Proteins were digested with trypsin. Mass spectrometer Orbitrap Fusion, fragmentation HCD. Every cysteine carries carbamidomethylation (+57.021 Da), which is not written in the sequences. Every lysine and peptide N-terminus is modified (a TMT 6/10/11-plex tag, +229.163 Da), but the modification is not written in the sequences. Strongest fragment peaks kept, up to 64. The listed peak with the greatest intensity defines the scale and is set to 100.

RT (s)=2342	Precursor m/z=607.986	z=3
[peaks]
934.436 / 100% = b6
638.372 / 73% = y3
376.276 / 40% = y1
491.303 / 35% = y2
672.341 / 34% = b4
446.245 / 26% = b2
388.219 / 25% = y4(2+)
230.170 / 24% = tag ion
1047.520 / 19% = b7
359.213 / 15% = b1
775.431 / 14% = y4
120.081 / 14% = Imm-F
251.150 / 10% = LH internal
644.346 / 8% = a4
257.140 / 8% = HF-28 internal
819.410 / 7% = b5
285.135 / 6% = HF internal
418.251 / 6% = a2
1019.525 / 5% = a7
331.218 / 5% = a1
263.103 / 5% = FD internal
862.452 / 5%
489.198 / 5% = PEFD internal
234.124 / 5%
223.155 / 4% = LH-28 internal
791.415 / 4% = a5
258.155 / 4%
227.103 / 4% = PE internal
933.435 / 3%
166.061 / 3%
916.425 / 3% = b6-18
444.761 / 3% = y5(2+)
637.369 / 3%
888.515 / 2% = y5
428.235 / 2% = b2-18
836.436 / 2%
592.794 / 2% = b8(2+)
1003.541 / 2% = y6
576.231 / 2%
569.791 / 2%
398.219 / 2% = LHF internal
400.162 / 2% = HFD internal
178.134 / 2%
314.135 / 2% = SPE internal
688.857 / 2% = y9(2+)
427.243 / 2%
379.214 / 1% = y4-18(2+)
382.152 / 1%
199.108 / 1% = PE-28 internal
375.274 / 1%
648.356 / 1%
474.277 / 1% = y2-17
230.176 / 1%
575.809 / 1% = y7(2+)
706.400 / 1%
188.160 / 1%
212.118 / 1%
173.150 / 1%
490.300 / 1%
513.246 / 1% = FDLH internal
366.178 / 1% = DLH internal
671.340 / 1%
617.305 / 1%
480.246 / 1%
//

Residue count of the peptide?
Residue count: 11.

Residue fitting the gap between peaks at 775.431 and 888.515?
Subtraction gives 113.084, which matches the residue mass of leucine or isoleucine (L/I) (113.084).

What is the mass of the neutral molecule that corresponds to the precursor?
That works out to 1820.936 Da: (m/z − 1.00728) × 3.

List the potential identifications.
ESPEFDLHFDK (confidence 99%)

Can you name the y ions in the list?
y1, y2, y3, y4, y5, y6, y7 and y9.

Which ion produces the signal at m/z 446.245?
Peak m/z 446.245 -> b2: the first 2 residues (ES), charge 1+.